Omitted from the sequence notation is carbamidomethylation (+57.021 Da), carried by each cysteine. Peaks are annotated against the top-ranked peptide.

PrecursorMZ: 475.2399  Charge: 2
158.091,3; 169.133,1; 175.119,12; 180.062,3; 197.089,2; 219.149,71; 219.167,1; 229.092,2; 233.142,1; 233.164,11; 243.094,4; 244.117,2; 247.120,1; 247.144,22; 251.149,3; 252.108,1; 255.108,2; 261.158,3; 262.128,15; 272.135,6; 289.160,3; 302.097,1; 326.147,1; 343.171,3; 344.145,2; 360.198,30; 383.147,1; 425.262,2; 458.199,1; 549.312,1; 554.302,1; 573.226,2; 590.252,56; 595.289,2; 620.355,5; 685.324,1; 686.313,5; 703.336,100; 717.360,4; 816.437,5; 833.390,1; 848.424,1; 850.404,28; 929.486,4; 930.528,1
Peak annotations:
y1 175.12
y2 289.16
y3 360.20
y5 590.25
y6 703.34
y7 850.40
b2 247.14
y1-NH3 158.09
y2-NH3 272.14
y3-NH3 343.17
y4-NH3 458.20
y5-NH3 573.23
y6-H2O 685.32
y6-NH3 686.31
a2 219.15
int(FL-CO) 233.16
int(FL) 261.16
int(DDA) 302.10
int(LDD) 344.15
Plausible peptides:
* VFLDDANR [0.99]
Modifications: none; Precursor mass error: -1.3 ppm; Bond coverage: 6 of 7; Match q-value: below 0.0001; Taxon: Bdellovibrio bacteriovorus; Observed mass: 948.465 Da; Stretches of unproven order: none

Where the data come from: The sample: organism: Bdellovibrio bacteriovorus; material: cells; extract: whole cell extract; method: Q Exactive, HCD, 120 min gradient. The proteins had been digested by trypsin. Tandem mass spectra were obtained by HCD.